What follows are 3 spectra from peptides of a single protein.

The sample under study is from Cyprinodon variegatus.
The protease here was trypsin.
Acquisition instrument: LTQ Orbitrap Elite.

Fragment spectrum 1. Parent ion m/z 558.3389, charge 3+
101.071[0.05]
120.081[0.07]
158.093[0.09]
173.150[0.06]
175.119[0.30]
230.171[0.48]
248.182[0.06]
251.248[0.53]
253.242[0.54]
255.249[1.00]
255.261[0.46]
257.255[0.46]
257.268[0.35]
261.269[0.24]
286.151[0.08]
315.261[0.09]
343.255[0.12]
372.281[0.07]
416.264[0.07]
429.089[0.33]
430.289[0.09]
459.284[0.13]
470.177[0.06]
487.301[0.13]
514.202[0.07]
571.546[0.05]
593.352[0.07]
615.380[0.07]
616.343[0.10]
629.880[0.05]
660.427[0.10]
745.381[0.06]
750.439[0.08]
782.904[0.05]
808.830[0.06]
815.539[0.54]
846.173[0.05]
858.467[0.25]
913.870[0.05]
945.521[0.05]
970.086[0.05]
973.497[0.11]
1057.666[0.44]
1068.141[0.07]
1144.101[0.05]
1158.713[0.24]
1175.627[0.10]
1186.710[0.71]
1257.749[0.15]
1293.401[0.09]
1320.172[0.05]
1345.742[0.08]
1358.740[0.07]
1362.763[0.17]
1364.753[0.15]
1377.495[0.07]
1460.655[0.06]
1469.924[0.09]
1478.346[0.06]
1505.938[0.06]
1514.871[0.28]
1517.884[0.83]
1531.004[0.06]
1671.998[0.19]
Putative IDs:
- (tmt)-IK(tmt)DLEEALQR [secure]
Peak identities: 101.07 imm. Q; 158.09 y1-NH3; 175.12 y1; 230.17 intact tag; 286.15 y2-NH3; 315.26 a1; 343.26 b1; 416.26 y3; 487.30 y4; 616.34 y5; 745.38 y6; 815.54 b3; 858.47 y7; 973.50 y8; 1057.67 b5; 1158.71 a6; 1186.71 b6; 1257.75 b7

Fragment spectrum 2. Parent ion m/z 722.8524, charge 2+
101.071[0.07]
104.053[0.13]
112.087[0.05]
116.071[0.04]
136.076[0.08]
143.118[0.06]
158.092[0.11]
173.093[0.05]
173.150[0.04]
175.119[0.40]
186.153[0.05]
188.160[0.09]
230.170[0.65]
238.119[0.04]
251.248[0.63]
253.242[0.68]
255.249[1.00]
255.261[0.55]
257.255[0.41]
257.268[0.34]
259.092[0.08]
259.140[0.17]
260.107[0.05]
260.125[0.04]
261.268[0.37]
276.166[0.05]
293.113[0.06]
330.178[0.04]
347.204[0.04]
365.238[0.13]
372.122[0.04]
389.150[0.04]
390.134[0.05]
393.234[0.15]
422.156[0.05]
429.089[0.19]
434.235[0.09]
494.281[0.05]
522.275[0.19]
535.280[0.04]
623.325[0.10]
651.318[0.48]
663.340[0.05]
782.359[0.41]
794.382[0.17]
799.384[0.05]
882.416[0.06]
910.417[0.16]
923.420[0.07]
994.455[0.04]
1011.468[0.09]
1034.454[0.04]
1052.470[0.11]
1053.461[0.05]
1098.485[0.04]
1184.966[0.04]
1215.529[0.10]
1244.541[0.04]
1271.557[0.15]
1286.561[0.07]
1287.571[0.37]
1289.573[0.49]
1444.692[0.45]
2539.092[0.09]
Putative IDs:
- (tmt)-YEEMQTSATR [secure]
Peak identities: 101.07 imm. Q; 104.05 imm. M; 112.09 imm. R-NH3; 136.08 imm. Y; 158.09 y1-NH3; 175.12 y1; 230.17 intact tag; 259.14 y2-NH3; 260.13 internal-TSA; 276.17 y2; 330.18 y3-NH3; 347.20 y3; 365.24 a1; 372.12 internal-EEM-H2O; 389.15 internal-EMQ; 390.13 internal-EEM; 393.23 b1; 434.24 y4; 494.28 a2; 522.28 b2; 535.28 y5; 623.33 a3; 651.32 b3; 663.34 y6; 782.36 b4; 794.38 y7; 882.42 a5; 910.42 b5; 923.42 y8; 1011.47 b6; 1034.45 y9-H2O; 1052.47 y9; 1444.69 p

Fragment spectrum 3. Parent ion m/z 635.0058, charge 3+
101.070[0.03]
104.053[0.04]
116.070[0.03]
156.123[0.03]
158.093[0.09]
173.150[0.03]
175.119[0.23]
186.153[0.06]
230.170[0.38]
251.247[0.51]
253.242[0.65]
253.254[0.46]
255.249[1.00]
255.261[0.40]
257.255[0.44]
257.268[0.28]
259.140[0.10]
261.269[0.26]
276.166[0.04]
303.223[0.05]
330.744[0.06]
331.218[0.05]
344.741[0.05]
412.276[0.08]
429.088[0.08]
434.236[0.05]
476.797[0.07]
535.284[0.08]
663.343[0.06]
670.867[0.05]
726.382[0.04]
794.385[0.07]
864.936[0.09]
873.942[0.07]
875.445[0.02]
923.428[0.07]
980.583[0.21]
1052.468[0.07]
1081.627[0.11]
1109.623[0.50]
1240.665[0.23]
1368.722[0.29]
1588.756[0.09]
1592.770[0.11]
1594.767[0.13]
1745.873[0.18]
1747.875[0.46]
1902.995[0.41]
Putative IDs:
- (tmt)-TK(tmt)YEEMQTSATR [secure]
Peak identities: 101.07 imm. Q; 104.05 imm. M; 158.09 y1-NH3; 175.12 y1; 230.17 intact tag; 259.14 y2-NH3; 276.17 y2; 303.22 a1; 331.22 b1; 344.74 b2^2; 434.24 y4; 535.28 y5; 663.34 y6; 726.38 b8-H2O^2; 794.39 y7; 923.43 y8; 980.58 b4; 1052.47 y9; 1081.63 a5; 1109.62 b5; 1240.67 b6; 1368.72 b7; 1903.00 p

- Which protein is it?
  Keratin 8 (A0A3Q2DAH1).

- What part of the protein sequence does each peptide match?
  TKYEEMQTSATR (309-320), YEEMQTSATR (311-320), IKDLEEALQR (378-387).

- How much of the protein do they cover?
  They account for 22 of the protein's 521 residues (4%).